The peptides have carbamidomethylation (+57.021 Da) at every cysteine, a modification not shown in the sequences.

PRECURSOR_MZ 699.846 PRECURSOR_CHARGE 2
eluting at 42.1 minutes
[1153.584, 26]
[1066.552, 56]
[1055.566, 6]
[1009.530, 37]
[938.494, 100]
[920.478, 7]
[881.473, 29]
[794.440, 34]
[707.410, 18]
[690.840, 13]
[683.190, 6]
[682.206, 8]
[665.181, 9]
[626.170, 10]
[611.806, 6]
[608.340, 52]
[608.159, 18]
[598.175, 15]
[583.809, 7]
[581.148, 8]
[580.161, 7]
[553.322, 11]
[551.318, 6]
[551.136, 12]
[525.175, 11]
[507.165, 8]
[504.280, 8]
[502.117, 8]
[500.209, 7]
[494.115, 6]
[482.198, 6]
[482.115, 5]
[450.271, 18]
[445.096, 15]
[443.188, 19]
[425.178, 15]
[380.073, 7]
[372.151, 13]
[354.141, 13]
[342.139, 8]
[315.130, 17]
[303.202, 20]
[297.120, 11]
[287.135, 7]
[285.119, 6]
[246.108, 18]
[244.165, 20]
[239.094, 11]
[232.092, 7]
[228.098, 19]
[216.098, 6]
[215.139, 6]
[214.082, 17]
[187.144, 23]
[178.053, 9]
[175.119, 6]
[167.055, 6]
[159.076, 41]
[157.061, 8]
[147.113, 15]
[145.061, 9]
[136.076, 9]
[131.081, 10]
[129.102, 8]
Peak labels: 147.113 is y1, 303.202 is y3, 450.271 is y4, 551.318 is y5, 608.340 is y6, 707.410 is y7, 794.440 is y8, 881.473 is y9, 938.494 is y10, 1009.530 is y11, 1066.552 is y12, 1153.584 is y13, 159.076 is b2, 246.108 is b3, 129.102 is y1-H2O, 920.478 is y10-H2O, 611.806 is y14-H2O²⁺, 228.098 is b3-H2O, 315.130 is b4-H2O, 372.151 is b5-H2O, 443.188 is b6-H2O, 500.209 is b7-H2O, 131.081 is a2, 690.840 is prec-H2O²⁺, 145.061 is internal GS, 214.082 is internal GSS-H2O, 216.098 is internal SGA, 232.092 is internal GSS
Best hit: TGSSGAGSSVGTFGVK - 99%
Elemental formula: C58H95N17O23
Bonds covered: 13 of 15
Source protein: pyridoxal 5'-phosphate synthase (glutamine hydrolyzing) (A0A0F7SIU1)
Location: 27-42
Protein's organism: Phaffia rhodozyma
Measured neutral mass: 1397.677 Da
Order not fixed by the main ion series: T1-G2, G14-V15

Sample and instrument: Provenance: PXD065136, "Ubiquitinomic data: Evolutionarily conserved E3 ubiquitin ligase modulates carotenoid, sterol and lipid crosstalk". The origin of the sample is Phaffia rhodozyma. The study asks how the E3 ubiquitin ligase PTR1 regulates carotenoid, sterol and lipid metabolism in the astaxanthin-producing yeast Xanthophyllomyces dendrorhous. Ubiquitinated peptides from wild-type strain CBS 6938 cells were compared with those from a PTR1-disrupted mutant. Recorded for this sample: strain: CBS 6938; genotype: wild type; material: cells; time: 12 h culture; extract: K-ε-GG ubiquitin remnant peptide enrichment. The digest was prepared with trypsin. Measured on Q Exactive HF-X (HCD).